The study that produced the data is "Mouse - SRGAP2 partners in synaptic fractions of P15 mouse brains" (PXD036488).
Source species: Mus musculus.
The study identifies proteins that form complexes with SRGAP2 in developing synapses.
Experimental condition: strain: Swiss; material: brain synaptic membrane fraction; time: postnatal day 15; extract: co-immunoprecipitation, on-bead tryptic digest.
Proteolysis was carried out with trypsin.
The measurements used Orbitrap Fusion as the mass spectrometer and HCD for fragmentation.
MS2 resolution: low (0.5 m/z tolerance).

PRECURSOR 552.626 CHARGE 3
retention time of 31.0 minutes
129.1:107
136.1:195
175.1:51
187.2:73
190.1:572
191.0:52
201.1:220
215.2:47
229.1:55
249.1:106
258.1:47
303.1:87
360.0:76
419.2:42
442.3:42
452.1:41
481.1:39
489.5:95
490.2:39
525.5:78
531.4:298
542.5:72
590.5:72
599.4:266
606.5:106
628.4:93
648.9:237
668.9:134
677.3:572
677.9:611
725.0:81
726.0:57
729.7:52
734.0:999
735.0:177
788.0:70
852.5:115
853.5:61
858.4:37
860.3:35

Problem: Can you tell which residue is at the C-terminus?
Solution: R (arginine).

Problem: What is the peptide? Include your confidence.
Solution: [+42.0106]-M[+15.9949]IGVNSIHSSAGRLR 99%

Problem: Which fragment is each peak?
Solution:
y1 175.1
y8^2 442.3
y10^2 542.5
y11^2 599.4
y12^2 648.9
y13^2 677.3
y13^3 452.1
y14^2 734.0
b1 190.1
b2 303.1
b3 360.0
b12^2 606.5
y11-18^2 590.5
y14-18^2 725.0

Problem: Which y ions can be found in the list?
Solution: y1, y8, y10, y11, y12, y13 and y14.